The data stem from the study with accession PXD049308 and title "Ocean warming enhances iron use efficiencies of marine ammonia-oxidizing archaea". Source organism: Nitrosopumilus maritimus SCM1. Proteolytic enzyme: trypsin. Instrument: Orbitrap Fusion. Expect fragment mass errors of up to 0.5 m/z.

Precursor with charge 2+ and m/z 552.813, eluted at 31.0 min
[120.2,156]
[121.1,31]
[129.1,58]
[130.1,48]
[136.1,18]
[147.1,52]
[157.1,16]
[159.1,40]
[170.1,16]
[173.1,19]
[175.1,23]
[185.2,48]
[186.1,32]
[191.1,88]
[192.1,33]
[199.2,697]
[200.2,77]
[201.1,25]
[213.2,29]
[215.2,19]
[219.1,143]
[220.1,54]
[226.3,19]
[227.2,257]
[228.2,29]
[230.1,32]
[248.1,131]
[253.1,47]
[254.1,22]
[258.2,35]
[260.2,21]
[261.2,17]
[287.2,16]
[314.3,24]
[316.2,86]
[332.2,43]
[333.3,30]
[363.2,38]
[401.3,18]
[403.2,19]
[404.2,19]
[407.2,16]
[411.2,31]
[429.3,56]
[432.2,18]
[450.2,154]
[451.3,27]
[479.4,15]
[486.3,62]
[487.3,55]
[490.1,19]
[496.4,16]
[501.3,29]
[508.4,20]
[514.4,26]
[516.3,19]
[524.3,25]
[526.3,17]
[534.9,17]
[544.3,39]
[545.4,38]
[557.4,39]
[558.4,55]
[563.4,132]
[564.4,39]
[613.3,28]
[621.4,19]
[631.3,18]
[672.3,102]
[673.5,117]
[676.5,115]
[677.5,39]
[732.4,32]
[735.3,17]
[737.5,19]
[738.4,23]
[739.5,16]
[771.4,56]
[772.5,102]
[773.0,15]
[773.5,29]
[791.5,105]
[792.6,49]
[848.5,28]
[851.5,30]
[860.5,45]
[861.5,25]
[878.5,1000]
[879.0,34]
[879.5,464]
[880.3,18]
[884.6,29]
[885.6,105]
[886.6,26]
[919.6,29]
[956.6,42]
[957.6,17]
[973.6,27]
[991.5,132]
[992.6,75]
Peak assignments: y1 = 147.1, y2 = 248.1, y3 = 363.2, y4 = 450.2, y5 = 563.4, y6 = 676.5, y7 = 791.5, y8 = 878.5, y9 = 991.5, b2 = 227.2, b3 = 314.3, b4 = 429.3, y1-H2O = 129.1, y2-H2O = 230.1, y8-H2O = 860.5, y9-H2O = 973.6, b4-H2O = 411.2, b5-H2O = 524.3, a2 = 199.2, y4 M+1 = 451.3, y5 M+1 = 564.4, y6 M+1 = 677.5, y7 M+1 = 792.6, y9 M+1 = 992.6
Plausible peptides:
1. LLSDLLSDTK, very strong, 99%
Explained intensity: 51%; Bonds covered: 9 of 9; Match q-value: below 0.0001; Neutral mass: 1103.611 Da